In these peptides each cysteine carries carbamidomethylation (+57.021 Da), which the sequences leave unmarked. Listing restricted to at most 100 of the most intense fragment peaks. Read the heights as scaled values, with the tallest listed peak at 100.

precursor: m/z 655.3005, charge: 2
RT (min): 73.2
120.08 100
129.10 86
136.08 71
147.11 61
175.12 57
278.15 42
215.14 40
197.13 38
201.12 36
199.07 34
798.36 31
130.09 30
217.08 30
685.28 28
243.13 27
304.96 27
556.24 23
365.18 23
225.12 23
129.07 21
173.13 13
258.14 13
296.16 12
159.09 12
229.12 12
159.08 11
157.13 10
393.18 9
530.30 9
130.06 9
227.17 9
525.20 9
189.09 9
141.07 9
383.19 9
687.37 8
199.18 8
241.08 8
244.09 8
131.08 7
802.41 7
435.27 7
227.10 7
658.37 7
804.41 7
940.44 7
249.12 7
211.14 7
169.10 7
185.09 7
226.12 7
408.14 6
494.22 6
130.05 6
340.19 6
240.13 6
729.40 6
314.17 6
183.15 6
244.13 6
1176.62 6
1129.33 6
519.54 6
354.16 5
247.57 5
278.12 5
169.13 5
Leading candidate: [Gln->pyro-Glu]-QLASELEYDMK
Confidence in the match: near certain
PTMs: cyclisation to pyroglutamate on the N-terminus
Molecular formula: C57H88N12O21S
Error: -3.3 ppm
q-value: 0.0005
Observed mass: 1308.586 Da
Residues the ladder does not order: Q1-L2
Annotated peaks:
y1-H2O: 129.10
y1-NH3: 130.09
imm(Y): 136.08
y1: 147.11
a2: 197.13
b2: 225.12
y2: 278.15
b3: 296.16
b4-H2O: 365.18
b4: 383.19
y3: 393.18
int EYD: 408.14
b5-H2O: 494.22
y4: 556.24
y5: 685.28
y6: 798.36

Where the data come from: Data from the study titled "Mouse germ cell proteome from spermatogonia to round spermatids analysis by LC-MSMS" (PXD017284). Sample source (organism): Mus musculus. Experimental condition: material: male germ cells; fraction: fraction 1. The proteins had been digested by trypsin. For these measurements the instrument was Q Exactive HF and fragmentation was done by HCD.